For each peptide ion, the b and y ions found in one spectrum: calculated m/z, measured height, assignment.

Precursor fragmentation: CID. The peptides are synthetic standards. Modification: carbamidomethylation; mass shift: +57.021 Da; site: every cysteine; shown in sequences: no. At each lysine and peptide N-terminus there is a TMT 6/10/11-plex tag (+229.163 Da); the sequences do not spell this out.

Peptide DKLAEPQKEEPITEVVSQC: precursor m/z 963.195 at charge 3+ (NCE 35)
307.107	1	y2
345.197	2	b1
394.139	5	y3
443.792	2	b4++
493.208	2	y4
508.313	9	b5++
592.276	1	y5
620.869	1	b7++
799.498	96	b8++
815.539	1	b3
822.366	5	y7
864.019	13	b9++
886.576	2	b4
888.456	2	y13++
928.540	42	b10++
936.982	2	y14++
977.067	2	b11++
1015.619	10	b5
1032.503	4	y9
1033.609	28	b12++
1084.133	7	b13++
1148.654	40	b14++
1198.188	71	b15++
1247.722	100	b16++
1272.193	7	y18++
1291.238	22	b17++
1355.268	8	b18++
1872.957	1	y14

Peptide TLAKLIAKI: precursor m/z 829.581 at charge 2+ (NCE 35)
331.218	4	b1
393.786	1	y5++
436.802	3	b4++
444.302	15	b2
489.360	22	y2
493.344	4	b5++
515.339	10	b3
549.886	18	b6++
560.397	28	y3
572.415	7	y6++
585.405	74	b7++
607.934	9	y7++
664.476	43	y8++
673.481	25	y4
764.034	100	b8++
786.565	53	y5
872.597	16	b4
985.681	18	b5
1098.765	18	b6
1143.823	10	y6
1169.802	18	b7
1214.860	13	y7
1327.944	9	y8

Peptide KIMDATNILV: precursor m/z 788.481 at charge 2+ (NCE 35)
344.254	5	y3
458.297	4	y4
509.312	2	b5++
559.345	6	y5
587.428	2	b1
616.857	52	b7++
630.382	1	y6
673.399	100	b8++
700.512	3	b2
729.941	59	b9++
745.409	1	y7
946.580	4	b4
1118.664	1	b6
1232.707	1	b7
1345.791	1	b8

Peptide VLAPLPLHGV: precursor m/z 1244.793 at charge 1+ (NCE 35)
442.323	19	b2
513.360	51	b3
522.303	31	y5
610.413	16	b4
635.388	3	y6
723.497	100	b5
732.440	58	y7
803.477	25	y8
820.549	3	b6
916.561	33	y9
933.633	56	b7
1070.692	95	b8
1127.714	28	b9

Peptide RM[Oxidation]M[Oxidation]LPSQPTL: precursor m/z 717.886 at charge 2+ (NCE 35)
330.202	78	y3
489.259	22	b6++
553.288	100	b7++
601.815	22	b8++
642.346	67	y6
652.339	100	b9++
755.430	11	y7
793.426	56	b4
977.511	33	b6
1105.570	78	b7

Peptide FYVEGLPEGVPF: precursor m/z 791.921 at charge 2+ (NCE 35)
263.139	45	y2
639.370	2	b3
645.324	26	y6
768.413	2	b4
938.518	37	b6
1164.614	1	b8
1221.635	3	b9
1320.704	100	b10

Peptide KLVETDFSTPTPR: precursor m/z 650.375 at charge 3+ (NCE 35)
272.172	1	y2
294.218	5	b1++
350.760	12	b2++
400.294	17	b3++
464.815	23	b4++
470.272	7	y4
515.339	6	b5++
571.320	6	y5
572.853	100	b6++
587.428	3	b1
658.352	5	y6
681.849	1	y12++
689.903	9	b8++
700.512	2	b2
740.427	10	b9++
788.953	2	b10++
799.581	2	b3
805.420	29	y7
839.477	7	b11++
888.003	5	b12++
920.447	4	y8
928.623	2	b4
1021.495	7	y9
1144.698	1	b6
1150.537	7	y10
1249.606	2	y11
1362.690	1	y12

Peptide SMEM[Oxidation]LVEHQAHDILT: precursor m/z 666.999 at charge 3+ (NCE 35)
601.791	7	b8++
701.339	11	b10++
724.321	7	b4
769.868	18	b11++
827.382	75	b12++
837.405	7	b5
883.924	100	b13++
940.466	21	b14++

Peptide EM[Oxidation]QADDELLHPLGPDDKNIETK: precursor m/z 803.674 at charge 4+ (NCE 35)
376.276	3	y1
477.323	2	y2
595.677	2	y12+++
595.879	22	y6++
606.366	2	y3
634.307	1	b3
641.363	7	y13+++
653.393	5	y7++
705.344	2	b4
714.337	10	b10++
716.753	3	y15+++
719.450	1	y4
759.432	16	y9++
762.864	1	b11++
787.943	100	y10++
819.406	2	b12++
820.371	4	b5
831.749	6	b18+++
833.493	1	y5
836.451	1	y18+++
844.485	9	y11++
847.917	3	b13++
860.130	1	y19+++
869.444	1	b19+++
893.012	98	y12++
902.817	2	y20+++
912.458	2	b20+++
935.398	4	b6
946.141	7	b21+++
951.828	1	y21+++
953.956	2	b15++
961.541	8	y13++
1011.470	2	b16++
1018.083	4	y14++
1064.440	6	b7
1177.524	5	b8
1190.751	1	y6
1290.609	16	b9
1427.667	2	b10

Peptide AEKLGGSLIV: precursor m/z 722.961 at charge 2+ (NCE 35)
301.207	1	b1
430.250	2	b2
479.310	2	b5++
508.339	3	y8++
551.337	26	b7++
572.861	4	y9++
607.879	54	b8++
664.421	100	b9++
787.508	1	b3
900.592	1	b4
1015.671	3	y8
1101.667	1	b7
1144.714	1	y9
1214.751	2	b8

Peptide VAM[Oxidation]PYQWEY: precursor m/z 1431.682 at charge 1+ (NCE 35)
400.276	4	b2
547.311	29	b3
625.262	2	y4
644.364	1	b4
788.325	1	y5
807.427	21	b5
885.378	38	y6
935.486	51	b6
1032.413	8	y7
1103.450	8	y8
1121.565	57	b7
1250.608	100	b8

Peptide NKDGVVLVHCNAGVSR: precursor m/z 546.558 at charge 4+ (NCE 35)
175.119	2	y1
245.143	1	y5++
262.151	2	y2
300.808	1	y8+++
344.213	1	b1
351.239	3	b2++
361.219	2	y3
382.179	4	y7++
408.753	27	b3++
418.241	12	y4
437.263	4	b4++
450.709	17	y8++
456.579	1	y13+++
474.294	14	b9+++
486.798	15	b5++
489.278	15	y5
494.921	2	y14+++
500.243	6	y9++
527.638	15	b10+++
536.332	45	b6++
556.785	4	y10++
565.652	8	b11+++
589.331	16	b12+++
592.874	100	b7++
603.321	27	y6
606.319	3	y11++
608.338	7	b13+++
614.007	4	y15+++
641.361	3	b14+++
642.408	96	b8++
670.372	5	b15+++
684.364	10	y13++
701.471	1	b2
710.937	10	b9++
741.878	5	y14++
763.352	38	y7
883.493	2	b12++
900.410	11	y8
999.479	2	y9